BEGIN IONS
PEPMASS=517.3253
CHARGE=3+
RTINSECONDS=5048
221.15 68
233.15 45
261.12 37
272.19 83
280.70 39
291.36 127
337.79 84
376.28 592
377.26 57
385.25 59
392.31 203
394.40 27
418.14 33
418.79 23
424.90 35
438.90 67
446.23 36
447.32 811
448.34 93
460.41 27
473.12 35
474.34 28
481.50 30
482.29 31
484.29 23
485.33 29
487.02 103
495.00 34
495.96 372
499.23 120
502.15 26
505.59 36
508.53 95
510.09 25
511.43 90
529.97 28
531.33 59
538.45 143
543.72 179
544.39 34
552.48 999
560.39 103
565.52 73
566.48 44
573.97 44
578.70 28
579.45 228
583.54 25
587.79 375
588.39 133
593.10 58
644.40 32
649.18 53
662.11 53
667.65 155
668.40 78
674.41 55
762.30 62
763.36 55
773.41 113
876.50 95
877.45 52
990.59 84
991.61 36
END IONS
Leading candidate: LIAHAGSLLNLAK(+229.16)
P(correct): 99%
Formula: C68[13C]4H125N18[15N]O18; Calculated monoisotopic mass: 1548.9555 Da; Matched intensity: 58%; Backbone bonds with an ion: 4 of 12; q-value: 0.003; Protein: Nucleolar protein 58 (NOP58, Q9Y2X3); Species: Homo sapiens; Precursor neutral mass: 1548.954 Da; Order not shown by the fragments: L1-L9
What each peak is: [(376.28, "y1"), (447.32, "y2"), (560.39, "y3"), (280.70, "y3++"), (674.41, "y4"), (337.79, "y4++"), (876.50, "b9"), (438.90, "b9++"), (990.59, "b10"), (495.96, "b10++"), (552.48, "b11++"), (587.79, "b12++"), (487.02, "b10-H2O++"), (511.43, "parent-H2O+++"), (377.26, "y1 iso1"), (448.34, "y2 iso1"), (877.45, "b9 iso1"), (991.61, "b10 iso1")]

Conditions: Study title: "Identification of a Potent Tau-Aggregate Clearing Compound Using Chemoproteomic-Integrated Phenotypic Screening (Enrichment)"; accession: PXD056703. Organism: Homo sapiens. Digestion protease: trypsin. Tandem mass spectra were obtained on Orbitrap Fusion Lumos by means of CID fragmentation. MS2 resolution: low (0.5 m/z tolerance).